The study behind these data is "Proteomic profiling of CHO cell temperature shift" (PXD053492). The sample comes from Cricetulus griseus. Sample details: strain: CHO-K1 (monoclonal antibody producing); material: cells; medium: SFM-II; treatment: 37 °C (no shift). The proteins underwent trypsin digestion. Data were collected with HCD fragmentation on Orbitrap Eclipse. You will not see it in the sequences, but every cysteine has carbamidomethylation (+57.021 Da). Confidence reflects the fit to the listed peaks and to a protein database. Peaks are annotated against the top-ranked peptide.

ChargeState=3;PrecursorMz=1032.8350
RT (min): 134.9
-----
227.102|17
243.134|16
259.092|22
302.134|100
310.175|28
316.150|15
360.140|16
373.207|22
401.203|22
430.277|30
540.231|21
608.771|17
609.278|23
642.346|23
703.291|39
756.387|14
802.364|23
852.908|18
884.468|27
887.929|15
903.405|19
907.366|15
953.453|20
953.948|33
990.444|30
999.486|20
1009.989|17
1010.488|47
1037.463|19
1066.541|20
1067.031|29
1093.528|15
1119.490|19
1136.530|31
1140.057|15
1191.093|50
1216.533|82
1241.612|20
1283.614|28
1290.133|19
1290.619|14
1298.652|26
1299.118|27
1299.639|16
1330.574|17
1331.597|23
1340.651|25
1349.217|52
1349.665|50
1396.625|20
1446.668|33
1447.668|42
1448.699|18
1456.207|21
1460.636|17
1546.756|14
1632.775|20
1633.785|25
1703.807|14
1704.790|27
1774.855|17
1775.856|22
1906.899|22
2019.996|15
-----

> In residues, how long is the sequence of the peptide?
28 residues.

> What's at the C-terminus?
The residue is arginine (R).

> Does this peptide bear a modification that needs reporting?
None.

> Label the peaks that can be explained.
y4 = 430.277, y6 = 642.346, y7 = 756.387, y8 = 884.468, y9 = 999.486, y10 = 1136.530, y11 = 1283.614, y12 = 1446.668, y14 = 1632.775, y15 = 1703.807, y16 = 1774.855, y16²⁺ = 887.929, y17²⁺ = 953.453, y18²⁺ = 1009.989, y19²⁺ = 1066.541, y20²⁺ = 1140.057, b3 = 302.134, b4 = 401.203, b16-NH3 = 1633.785, b26-NH3²⁺ = 1396.625, a4 = 373.207, internal-DVT = 316.150, y17²⁺ 13C = 953.948, y12 13C = 1447.668, y16 13C = 1775.856

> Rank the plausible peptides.
SVDVTNTTFLLMAASVYFHDQNPDAALR
Match confidence: high, 99%
Likely interfering peptide: WCSFLDNLTEELEENPESTVYDDYK (3+), giving y2 = 310.175, y4 = 540.231, y5 = 703.291, y6 = 802.364, y7 = 903.405, y8 = 990.444, y9 = 1119.490, y10 = 1216.533, y11 = 1330.574